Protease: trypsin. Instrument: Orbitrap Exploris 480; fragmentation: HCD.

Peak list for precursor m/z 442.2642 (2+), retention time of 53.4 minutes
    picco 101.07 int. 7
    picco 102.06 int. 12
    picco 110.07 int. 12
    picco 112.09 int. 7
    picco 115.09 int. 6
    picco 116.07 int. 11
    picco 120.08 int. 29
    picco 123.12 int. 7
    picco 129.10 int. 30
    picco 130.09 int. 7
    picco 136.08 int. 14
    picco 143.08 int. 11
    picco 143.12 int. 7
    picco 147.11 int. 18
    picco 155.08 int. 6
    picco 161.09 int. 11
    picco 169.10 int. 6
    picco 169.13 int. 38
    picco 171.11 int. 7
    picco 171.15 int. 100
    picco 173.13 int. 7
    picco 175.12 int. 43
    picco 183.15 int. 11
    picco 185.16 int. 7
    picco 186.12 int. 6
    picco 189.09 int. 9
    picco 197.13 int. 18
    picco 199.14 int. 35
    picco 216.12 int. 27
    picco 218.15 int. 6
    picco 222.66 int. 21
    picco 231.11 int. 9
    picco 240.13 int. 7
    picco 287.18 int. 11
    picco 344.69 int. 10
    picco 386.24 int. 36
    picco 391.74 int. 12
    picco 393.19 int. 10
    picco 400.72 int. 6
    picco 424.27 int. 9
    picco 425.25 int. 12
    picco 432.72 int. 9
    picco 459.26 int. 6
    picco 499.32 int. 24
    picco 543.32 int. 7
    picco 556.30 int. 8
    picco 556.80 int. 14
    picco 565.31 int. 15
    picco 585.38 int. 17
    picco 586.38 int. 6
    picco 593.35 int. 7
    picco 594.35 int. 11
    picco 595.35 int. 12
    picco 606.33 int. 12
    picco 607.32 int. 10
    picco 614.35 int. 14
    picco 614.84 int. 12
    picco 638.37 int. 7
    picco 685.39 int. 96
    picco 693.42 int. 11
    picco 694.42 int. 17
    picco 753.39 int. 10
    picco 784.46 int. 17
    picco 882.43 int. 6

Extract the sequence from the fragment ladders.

Converting the precursor at m/z 442.2642 (2+) to neutral mass gives 882.514 Da.

y ladder from the C-terminus, baseline water + proton = 19.018:
y1 147.11: +128.09 = K
y2 218.15: +71.04 = A
y4 386.24: +168.09 = a gap (could be A + P, in either order)
y5 499.32: +113.08 = L/I
y6 614.35: +115.03 = D
y7 685.39: +71.04 = A
y8 784.46: +99.07 = V
The last y ion falls 99.06 short of MH+, which corresponds to V

That gives VVADL<gap 168.09>AK; these steps do not settle the rest. L is written for L/I.

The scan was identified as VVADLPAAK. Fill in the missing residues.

The gap of 168.09 is PA, calculated 168.090.
The peptide's calculated mass is 882.517 Da.

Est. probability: 99%
Assigned peaks:
147.11: y1
218.15: y2
386.24: y4
499.32: y5
614.35: y6
685.39: y7
784.46: y8
199.14: b2
129.10: y1-H2O
130.09: y1-NH3
171.15: a2
240.13: internal PAA